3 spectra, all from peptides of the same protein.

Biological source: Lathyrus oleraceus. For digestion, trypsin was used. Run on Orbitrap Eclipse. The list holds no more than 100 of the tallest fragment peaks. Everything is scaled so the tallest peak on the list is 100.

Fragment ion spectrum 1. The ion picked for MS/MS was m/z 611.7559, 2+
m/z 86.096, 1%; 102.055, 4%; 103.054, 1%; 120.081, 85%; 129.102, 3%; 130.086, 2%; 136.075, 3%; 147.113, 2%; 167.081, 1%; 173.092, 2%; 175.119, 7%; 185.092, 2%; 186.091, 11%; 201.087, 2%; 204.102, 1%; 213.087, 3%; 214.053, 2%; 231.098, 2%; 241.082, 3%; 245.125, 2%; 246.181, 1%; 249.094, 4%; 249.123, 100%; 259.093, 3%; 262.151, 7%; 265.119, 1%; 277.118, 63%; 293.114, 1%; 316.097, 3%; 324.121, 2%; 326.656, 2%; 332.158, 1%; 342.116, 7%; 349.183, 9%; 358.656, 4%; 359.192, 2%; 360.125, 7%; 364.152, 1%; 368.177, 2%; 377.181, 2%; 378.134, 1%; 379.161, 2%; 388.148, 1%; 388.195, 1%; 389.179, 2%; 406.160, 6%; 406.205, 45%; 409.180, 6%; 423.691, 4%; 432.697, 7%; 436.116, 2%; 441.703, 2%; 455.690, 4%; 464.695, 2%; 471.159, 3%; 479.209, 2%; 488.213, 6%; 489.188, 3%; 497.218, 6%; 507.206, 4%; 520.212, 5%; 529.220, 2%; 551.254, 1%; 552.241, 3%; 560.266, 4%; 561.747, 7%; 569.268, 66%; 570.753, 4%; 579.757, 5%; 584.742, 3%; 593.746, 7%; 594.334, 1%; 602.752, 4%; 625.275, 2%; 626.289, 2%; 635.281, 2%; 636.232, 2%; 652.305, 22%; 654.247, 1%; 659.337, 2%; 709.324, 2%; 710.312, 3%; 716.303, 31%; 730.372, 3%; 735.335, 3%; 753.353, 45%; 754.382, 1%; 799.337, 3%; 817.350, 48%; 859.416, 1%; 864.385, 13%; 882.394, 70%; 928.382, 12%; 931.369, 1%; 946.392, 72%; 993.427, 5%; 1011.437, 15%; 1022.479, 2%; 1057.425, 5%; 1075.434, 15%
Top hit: FEETM(ox)YGSSR
Assignment confidence: very high
Next best: none
Fragment annotation: 102.06 (imm. E), 120.08 (imm. F), 136.08 (imm. Y), 175.12 (y1), 213.09 (ET-H2O internal), 231.10 (ET internal), 241.08 (EE-H2O internal), 245.13 (y2-NH3), 249.12 (a2), 259.09 (EE internal), 262.15 (y2), 277.12 (b2), 326.66 (y6-CH4SO²⁺), 332.16 (y3-NH3), 349.18 (y3), 358.66 (y6²⁺), 360.13 (ETM(ox)-H2O internal), 377.18 (y7-CH4SO²⁺), 378.13 (ETM(ox) internal), 388.15 (b3-H2O), 388.20 (y4-H2O), 389.18 (y4-NH3), 406.16 (b3), 406.21 (y4), 409.18 (y7²⁺), 464.70 (y8-H2O²⁺), 507.21 (b4), 529.22 (y9-H2O²⁺), 551.25 (y5-H2O), 552.24 (y5-NH3), 569.27 (y5), 579.76 (p-CH4SO²⁺), 602.75 (p-H2O²⁺), 636.23 (b5-H2O), 652.31 (y6-CH4SO), 654.25 (b5), 716.30 (y6), 753.35 (y7-CH4SO), 799.34 (y7-H2O), 817.35 (y7), 882.39 (y8-CH4SO), 928.38 (y8-H2O), 946.39 (y8), 1011.44 (y9-CH4SO), 1057.43 (y9-H2O), 1075.43 (y9)
Looks chimeric with: AEYEAVGGSPDK, charge 2, m/z 611.78; its peaks: 147.11 (y1), 201.09 (b2), 359.19 (y3), 364.15 (b3), 560.27 (y6), 659.34 (y7), 730.37 (y8), 859.42 (y9), 1022.48 (y10)

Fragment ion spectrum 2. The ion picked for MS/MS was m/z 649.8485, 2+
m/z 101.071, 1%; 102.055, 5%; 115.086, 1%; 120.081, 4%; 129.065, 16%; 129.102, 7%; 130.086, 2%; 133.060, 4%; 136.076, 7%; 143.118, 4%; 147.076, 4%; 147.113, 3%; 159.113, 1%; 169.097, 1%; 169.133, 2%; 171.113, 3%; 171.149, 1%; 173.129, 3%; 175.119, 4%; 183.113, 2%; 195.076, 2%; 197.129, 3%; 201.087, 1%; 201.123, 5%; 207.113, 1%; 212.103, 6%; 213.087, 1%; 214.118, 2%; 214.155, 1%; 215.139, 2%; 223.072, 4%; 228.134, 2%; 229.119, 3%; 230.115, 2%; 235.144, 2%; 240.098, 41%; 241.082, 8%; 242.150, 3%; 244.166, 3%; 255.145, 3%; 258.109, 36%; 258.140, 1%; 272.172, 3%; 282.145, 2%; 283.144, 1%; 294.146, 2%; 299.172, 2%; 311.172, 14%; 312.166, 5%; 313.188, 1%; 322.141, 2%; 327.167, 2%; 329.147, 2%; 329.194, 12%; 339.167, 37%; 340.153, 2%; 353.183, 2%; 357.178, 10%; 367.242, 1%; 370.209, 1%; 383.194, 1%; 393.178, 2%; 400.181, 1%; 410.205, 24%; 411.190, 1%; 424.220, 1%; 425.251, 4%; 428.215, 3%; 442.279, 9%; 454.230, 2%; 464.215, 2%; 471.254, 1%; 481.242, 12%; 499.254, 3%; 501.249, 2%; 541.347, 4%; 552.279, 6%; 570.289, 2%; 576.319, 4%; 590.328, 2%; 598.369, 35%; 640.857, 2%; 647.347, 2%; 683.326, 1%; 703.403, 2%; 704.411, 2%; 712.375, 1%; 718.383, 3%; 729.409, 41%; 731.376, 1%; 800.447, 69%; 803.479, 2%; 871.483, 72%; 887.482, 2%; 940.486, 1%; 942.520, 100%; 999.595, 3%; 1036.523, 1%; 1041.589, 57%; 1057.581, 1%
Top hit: EQVAAAMGVLGPR
Assignment confidence: very high
Next best: none
Fragment annotation: 101.07 (imm. Q), 102.06 (a1), 143.12 (VA-CO internal), 171.11 (VA internal), 175.12 (y1), 214.12 (AAA internal), 228.13 (QV internal), 230.12 (a2), 240.10 (b2-H2O), 241.08 (b2-NH3), 242.15 (VAA internal), 255.15 (y2-NH3), 258.11 (b2), 272.17 (y2), 299.17 (QVA internal), 312.17 (y3-NH3), 313.19 (VAAA internal), 329.19 (y3), 339.17 (b3-H2O), 340.15 (b3-NH3), 357.18 (b3), 370.21 (QVAA internal), 410.21 (b4-H2O), 411.19 (b4-NH3), 425.25 (y4-NH3), 428.22 (b4), 442.28 (y4), 471.25 (a5), 481.24 (b5-H2O), 499.25 (b5), 541.35 (y5), 552.28 (b6-H2O), 570.29 (b6), 598.37 (y6), 683.33 (b7-H2O), 729.41 (y7), 800.45 (y8), 871.48 (y9), 942.52 (y10), 1041.59 (y11)

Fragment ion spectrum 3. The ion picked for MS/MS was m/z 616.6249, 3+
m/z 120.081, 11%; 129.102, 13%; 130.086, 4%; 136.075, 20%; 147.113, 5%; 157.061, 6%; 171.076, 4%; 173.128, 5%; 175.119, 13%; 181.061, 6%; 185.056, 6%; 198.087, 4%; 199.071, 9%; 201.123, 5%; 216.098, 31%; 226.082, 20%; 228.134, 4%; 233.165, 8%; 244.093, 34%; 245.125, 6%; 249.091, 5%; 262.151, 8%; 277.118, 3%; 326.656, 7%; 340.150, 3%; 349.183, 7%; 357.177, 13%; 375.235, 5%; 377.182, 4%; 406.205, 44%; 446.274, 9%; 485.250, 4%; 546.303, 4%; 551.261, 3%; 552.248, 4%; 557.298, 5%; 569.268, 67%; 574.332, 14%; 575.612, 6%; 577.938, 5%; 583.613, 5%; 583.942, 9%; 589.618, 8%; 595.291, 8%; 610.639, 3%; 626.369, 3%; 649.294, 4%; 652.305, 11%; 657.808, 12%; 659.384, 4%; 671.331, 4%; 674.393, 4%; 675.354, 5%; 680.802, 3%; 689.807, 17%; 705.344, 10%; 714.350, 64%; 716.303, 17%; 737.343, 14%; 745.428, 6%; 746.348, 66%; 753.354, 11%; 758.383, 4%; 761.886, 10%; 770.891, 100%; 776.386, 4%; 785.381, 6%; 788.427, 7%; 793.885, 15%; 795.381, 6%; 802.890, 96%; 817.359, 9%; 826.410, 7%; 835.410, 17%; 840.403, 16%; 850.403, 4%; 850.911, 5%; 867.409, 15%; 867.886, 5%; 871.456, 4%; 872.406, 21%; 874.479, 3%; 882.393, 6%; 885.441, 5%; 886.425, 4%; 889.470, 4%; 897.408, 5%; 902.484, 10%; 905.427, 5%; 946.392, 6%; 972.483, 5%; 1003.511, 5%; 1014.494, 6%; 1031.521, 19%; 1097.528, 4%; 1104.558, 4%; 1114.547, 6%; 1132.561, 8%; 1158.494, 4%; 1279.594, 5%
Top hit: NEIIRFEETM(ox)YGSSR
Assignment confidence: very high
Next best: none
Fragment annotation: 120.08 (imm. F), 136.08 (imm. Y), 175.12 (y1), 216.10 (a2), 226.08 (b2-H2O), 244.09 (b2), 245.13 (y2-NH3), 249.09 (TM(ox) internal), 262.15 (y2), 277.12 (FE internal), 340.15 (b3-NH3), 349.18 (y3), 357.18 (b3), 406.21 (y4), 546.30 (IRFE internal), 551.26 (y5-H2O), 569.27 (y5), 595.29 (p-CH4SO³⁺), 652.31 (y6-CH4SO), 657.81 (y11-CH4SO²⁺), 680.80 (y11-H2O²⁺), 689.81 (y11²⁺), 714.35 (y12-CH4SO²⁺), 716.30 (y6), 737.34 (y12-H2O²⁺), 746.35 (y12²⁺), 753.35 (y7-CH4SO), 770.89 (y13-CH4SO²⁺), 793.89 (y13-H2O²⁺), 802.89 (y13²⁺), 817.36 (y7), 835.41 (y14-CH4SO²⁺), 867.41 (y14²⁺), 882.39 (y8-CH4SO), 885.44 (b7-NH3), 946.39 (y8), 1014.49 (b8-NH3), 1031.52 (b8), 1114.55 (b9-H2O), 1132.56 (b9), 1279.59 (b10)

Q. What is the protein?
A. Sedoheptulose-1,7-bisphosphatase, chloroplastic (KIW84_053711, A0A9D4WVP7, Pisum sativum).

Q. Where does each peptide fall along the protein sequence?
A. EQVAAAMGVLGPR (203-215), NEIIRFEETMYGSSR (362-376), FEETMYGSSR (367-376).

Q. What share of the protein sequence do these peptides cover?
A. The peptides include 28 of the 387 residues of the protein (7%).